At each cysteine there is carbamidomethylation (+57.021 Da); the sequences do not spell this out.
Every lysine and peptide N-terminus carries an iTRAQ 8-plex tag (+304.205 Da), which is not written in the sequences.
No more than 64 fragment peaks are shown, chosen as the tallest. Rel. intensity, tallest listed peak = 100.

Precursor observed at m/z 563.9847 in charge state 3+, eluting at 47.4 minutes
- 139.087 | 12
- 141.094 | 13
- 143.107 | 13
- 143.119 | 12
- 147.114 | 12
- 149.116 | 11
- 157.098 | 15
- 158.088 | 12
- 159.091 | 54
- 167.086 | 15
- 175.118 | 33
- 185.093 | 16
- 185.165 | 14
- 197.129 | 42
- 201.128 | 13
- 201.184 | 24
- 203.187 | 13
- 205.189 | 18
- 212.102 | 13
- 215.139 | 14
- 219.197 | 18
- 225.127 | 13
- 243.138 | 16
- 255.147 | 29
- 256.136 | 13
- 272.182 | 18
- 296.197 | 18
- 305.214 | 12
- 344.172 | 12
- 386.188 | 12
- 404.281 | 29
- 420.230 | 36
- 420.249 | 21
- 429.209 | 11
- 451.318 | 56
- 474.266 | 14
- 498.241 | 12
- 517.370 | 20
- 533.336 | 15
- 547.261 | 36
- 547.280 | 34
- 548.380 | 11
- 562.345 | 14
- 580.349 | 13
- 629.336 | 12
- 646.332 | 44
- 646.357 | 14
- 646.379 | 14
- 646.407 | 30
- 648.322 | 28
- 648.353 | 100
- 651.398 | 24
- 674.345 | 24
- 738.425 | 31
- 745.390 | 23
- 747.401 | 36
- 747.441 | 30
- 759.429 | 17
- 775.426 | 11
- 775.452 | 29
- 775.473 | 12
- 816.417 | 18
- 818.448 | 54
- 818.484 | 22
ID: VLEEVAAAEEGLR
Certainty: 99%
Error: +4.2 ppm
Backbone bonds with an ion: 9 of 12
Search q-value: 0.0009
Protein match: Protein kinase domain-containing protein (CABP1, A0ABI8APY5)
Species: Felis catus
Neutral mass: 1688.932 Da
Assigned peaks: 175.12 -> y1; 305.21 -> tag ion; 404.28 -> b1; 474.27 -> y4; 517.37 -> b2; 646.41 -> b3; 674.35 -> y6; 745.39 -> y7; 775.45 -> b4; 816.42 -> y8

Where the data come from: The sample comes from Felis catus. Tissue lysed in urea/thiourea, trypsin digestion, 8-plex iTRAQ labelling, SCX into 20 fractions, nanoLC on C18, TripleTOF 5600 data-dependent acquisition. Sample conditions: time: 7 days post-infection. The digest was prepared with trypsin. Instrument of acquisition: TripleTOF 5600.